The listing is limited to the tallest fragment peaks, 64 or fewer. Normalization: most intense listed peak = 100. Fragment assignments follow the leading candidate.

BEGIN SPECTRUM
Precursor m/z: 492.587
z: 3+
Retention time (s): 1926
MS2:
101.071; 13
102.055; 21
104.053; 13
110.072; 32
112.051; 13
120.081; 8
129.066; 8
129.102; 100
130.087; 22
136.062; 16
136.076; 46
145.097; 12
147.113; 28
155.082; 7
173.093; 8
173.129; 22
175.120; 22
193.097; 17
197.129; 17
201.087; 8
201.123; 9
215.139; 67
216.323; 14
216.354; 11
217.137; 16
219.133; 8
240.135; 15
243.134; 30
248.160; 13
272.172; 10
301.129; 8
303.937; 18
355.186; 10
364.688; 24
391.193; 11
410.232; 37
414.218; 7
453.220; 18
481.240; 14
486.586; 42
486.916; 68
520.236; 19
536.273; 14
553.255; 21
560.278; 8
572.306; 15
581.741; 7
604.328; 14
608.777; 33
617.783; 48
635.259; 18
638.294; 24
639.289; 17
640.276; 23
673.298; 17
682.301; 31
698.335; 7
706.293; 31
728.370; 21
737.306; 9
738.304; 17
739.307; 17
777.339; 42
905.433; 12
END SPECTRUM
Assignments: y1 at 147.113; y2 at 248.160; y5 at 604.328; y7(2+) at 410.232; y9(2+) at 536.273; y1-H2O at 129.102; y1-NH3 at 130.087; b5-H2O at 639.289; b5-NH3 at 640.276; a1 at 101.071; p-H2O(3+) at 486.586; Imm-E at 102.055; Imm-H at 110.072; Imm-Y at 136.076; p-H2O(3+) isotope at 486.916
Candidate sequences: {"QLYHDSKNELTK": "strong"}
Molecular formula: C64H102N18O22
Monoisotopic mass: 1474.7416 Da
From protein: Golgb1 protein (Golgb1, B2RWW2)
Location: 2286-2297
Species: Mus musculus
Residues whose order the peaks leave open: Q1-Y3, H4-D5, S6-K7, N8-L10
Probable co-eluting peptide: LEEAEKAADESER (3+), giving y1 at 175.120; b2 at 243.134; y3 at 391.193; y4 at 520.236; y5 at 635.259; y6 at 706.293; y7 at 777.339; y8 at 905.433

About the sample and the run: The sample was sourced from Mus musculus. Conditions of this sample: genotype: wild type; health: healthy. Protease: trypsin. Acquisition: HCD on Q Exactive HF-X.